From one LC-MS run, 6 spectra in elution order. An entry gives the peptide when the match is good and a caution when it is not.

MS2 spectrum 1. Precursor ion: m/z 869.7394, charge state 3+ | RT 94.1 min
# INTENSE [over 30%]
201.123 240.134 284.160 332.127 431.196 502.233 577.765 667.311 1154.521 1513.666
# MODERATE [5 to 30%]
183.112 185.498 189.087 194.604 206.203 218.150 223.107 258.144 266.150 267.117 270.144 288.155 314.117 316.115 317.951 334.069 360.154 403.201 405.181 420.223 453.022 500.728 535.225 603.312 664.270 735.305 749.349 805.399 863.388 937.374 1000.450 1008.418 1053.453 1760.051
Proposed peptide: LSTVSYGEEKPFDPGHNEEAW[Oxidation]AK
P(correct): 0.40
Lower-ranked matches: something unlisted (0.60)
Identified fragments:
m/z 183.112: b2-H2O
m/z 201.123: b2
m/z 218.150: y2
m/z 270.144: int(STV-H2O)
m/z 284.160: b3-H2O
m/z 288.155: int(STV)
m/z 316.115: int(GEE)
m/z 360.154: int(PFD)
m/z 403.201: y3-NH3
m/z 420.223: y3
m/z 500.728: y8 2+
m/z 535.225: int(PGHNE)
m/z 577.765: y10 2+
m/z 664.270: int(PGHNEE)
m/z 749.349: y6
m/z 863.388: y7
m/z 1000.450: y8
m/z 1154.521: y10
m/z 1513.666: y13

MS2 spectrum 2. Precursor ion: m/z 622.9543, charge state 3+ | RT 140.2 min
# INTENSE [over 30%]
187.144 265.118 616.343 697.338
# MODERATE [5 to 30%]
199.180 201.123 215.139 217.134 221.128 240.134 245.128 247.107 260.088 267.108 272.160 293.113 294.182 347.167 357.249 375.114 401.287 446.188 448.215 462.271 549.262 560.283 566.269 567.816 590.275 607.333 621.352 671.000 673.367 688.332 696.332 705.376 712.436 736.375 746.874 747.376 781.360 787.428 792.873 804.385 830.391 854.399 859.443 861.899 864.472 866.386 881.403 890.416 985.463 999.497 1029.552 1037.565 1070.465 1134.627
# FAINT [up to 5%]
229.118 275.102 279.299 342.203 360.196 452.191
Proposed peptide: unassigned

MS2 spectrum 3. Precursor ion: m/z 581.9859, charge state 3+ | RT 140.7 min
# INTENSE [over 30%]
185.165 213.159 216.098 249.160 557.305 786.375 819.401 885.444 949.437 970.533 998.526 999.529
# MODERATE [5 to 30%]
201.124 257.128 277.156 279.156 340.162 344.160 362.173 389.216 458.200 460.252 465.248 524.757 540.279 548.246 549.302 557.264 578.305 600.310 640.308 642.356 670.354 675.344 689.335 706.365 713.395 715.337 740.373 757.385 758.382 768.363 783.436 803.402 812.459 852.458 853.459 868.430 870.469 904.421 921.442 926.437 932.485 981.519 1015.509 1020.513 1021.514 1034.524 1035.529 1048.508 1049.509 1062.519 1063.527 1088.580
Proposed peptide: VTPYT[Dehydrated]FGALVGVPAGNAK
P(correct): 0.75
Lower-ranked matches: VT[Dehydrated]PYTFGALVGVPAGNAK (0.05); something unlisted (0.20)
From protein: Uncharacterized protein (CT1804, Q8KBI3)
Identified fragments (top candidate):
m/z 201.124: b2
m/z 279.156: y6 2+
m/z 340.162: int(PAGN)
m/z 344.160: int(PYT[Dehydrated])
m/z 362.173: int(TPY)
m/z 389.216: y4
m/z 460.252: y5
m/z 540.279: y6-NH3
m/z 557.305: y6
m/z 642.356: y14 2+
m/z 713.395: y8
m/z 812.459: y9
m/z 819.401: b8
m/z 932.485: b9
m/z 1088.580: b11

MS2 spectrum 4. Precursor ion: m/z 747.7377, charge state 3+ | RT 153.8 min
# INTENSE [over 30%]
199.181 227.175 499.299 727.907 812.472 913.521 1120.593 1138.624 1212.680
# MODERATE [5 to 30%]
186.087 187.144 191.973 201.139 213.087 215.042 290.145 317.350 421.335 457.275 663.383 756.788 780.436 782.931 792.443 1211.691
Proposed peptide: LLETAMQELGQ[Deamidated]ITGQKPQVR
P(correct): 0.80
Lower-ranked matches: LLETAMQELGQITGQKPQVR with an M+1 precursor (0.05); something unlisted (0.15)
From protein: Large ribosomal subunit protein uL5 (rplE, Q8KAI4)
Identified fragments (top candidate):
m/z 186.087: int(GQ)
m/z 199.181: a2
m/z 227.175: b2
m/z 499.299: y4
m/z 663.383: y12 2+
m/z 727.907: y13 2+
m/z 782.931: y14-H2O 2+
m/z 812.472: y7
m/z 913.521: y8
m/z 1138.624: y10-NH3
m/z 1212.680: y11

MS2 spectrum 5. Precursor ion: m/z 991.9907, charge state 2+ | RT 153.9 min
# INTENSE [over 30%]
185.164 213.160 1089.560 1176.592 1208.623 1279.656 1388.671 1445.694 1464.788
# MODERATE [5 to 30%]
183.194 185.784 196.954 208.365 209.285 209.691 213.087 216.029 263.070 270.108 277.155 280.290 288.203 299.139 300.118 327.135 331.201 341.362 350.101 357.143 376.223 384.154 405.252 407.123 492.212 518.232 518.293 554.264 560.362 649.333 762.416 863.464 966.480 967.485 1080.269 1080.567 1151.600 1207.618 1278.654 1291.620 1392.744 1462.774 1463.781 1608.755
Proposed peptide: M[Oxidation]DSGIALAGALGYN[Deamidated]FNPVR
P(correct): 0.50
Lower-ranked matches: M[Oxidation]DSGIALAGALGYNFN[Deamidated]PVR (0.30); something unlisted (0.20)
Identified fragments (top candidate):
m/z 263.070: b2
m/z 350.101: b3
m/z 407.123: b4
m/z 967.485: y8
m/z 1080.567: y9
m/z 1151.600: y10
m/z 1208.623: y11
m/z 1279.656: y12
m/z 1392.744: y13
m/z 1463.781: y14
m/z 1464.788: y14 isotope

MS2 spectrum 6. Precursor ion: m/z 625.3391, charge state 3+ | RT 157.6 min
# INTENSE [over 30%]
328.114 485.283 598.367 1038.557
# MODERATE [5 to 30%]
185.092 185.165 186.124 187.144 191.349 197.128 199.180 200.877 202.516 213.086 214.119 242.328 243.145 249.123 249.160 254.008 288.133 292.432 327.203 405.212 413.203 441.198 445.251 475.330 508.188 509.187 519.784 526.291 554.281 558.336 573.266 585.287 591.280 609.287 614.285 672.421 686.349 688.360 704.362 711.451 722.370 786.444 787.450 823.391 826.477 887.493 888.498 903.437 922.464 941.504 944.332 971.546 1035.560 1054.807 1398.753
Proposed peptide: LGTSSYIIPDDILPNVR with an M+1 precursor
P(correct): 0.99
Lower-ranked matches: -
Chemical formula: C84H137N21O27 | Cleavages seen: 8 of 16 | From protein: Xylose isomerase-like TIM barrel domain-containing protein (CT0944, Q8KDV0)
Identified fragments:
m/z 185.092: int(PD-CO)
m/z 186.124: int(NV-CO)
m/z 213.086: int(PD)
m/z 214.119: int(NV)
m/z 243.145: y4 2+
m/z 328.114: int(PDD)
m/z 441.198: int(IPDD)
m/z 485.283: y4
m/z 519.784: y9 2+
m/z 554.281: int(PDDIL)
m/z 591.280: b6-H2O
m/z 598.367: y5
m/z 609.287: b6
m/z 704.362: b7-H2O
m/z 711.451: y6
m/z 722.370: b7
m/z 826.477: y7
m/z 941.504: y8
m/z 1038.557: y9

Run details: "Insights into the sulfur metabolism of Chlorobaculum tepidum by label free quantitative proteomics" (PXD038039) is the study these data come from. Derived from Chlorobaculum tepidum TLS. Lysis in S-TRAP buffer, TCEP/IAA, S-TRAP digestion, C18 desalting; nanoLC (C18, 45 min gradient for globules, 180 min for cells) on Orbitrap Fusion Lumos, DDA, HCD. The sample: material: whole cell lysate; time: 40 hours post incubation. Protease for the digest: trypsin. Fragmentation = HCD.